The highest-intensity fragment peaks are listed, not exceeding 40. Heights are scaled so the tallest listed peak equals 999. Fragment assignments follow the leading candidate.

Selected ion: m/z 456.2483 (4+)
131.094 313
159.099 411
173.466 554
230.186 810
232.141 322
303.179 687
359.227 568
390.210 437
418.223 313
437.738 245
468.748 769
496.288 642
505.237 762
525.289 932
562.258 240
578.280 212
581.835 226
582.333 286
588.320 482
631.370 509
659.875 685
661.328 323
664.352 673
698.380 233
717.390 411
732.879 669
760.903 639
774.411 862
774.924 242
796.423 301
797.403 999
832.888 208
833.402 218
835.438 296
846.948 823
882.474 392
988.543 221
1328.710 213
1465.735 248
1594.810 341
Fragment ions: y6 at 578.28 | z1 +K at 131.09 | z2 +T at 232.14 | z3 +A at 303.18 | z4 +S at 390.21 | z5 +D at 505.24 | z6 +G at 562.26 | z7 +V at 661.33 | z8 +L at 774.41 | z10 +TL at 988.54 | z13^2 +TTH at 664.35 | z14^2 +H at 732.88 | z15^2 +E at 797.40 | c2 +VL at 230.19 | c3 +E at 359.23 | c4 +H at 496.29 | c6 +TT at 698.38 | c7 +H at 835.44 | c7^2 at 418.22 | c8^2 +T at 468.75 | c9^2 +L at 525.29 | c10^2 +L at 581.84 | c11^2 +V at 631.37 | c12^2 +G at 659.88 | c13^2 +D at 717.39 | c14^2 +S at 760.90 | c15^2 +A at 796.42 | c16^2 +T at 846.95 | z13+H at 1328.71 | z15+H at 1594.81 | c10^2 isotope at 582.33
Assignment: VLEHTTHTLLVGDSATK
Match confidence: 99%
Mods: none
Elemental formula: C79H132N22O27
Precursor error: +0.5 ppm
Share of listed intensity explained: 84%
Bond coverage: 14 of 16
Protein: N(4)-(beta-N-acetylglucosaminyl)-L-asparaginase (Aga, Q64191)

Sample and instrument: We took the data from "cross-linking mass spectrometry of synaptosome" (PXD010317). Source species: Mus musculus. Sample conditions: run type: fraction series; strain: C57BL/6; material: hippocampus; extract: synaptosome fraction; treatment: DSSO cross-linking; fraction: SCX fraction 18. For digestion, trypsin was used. MS instrument: LTQ Orbitrap Elite | fragmentation: ETD.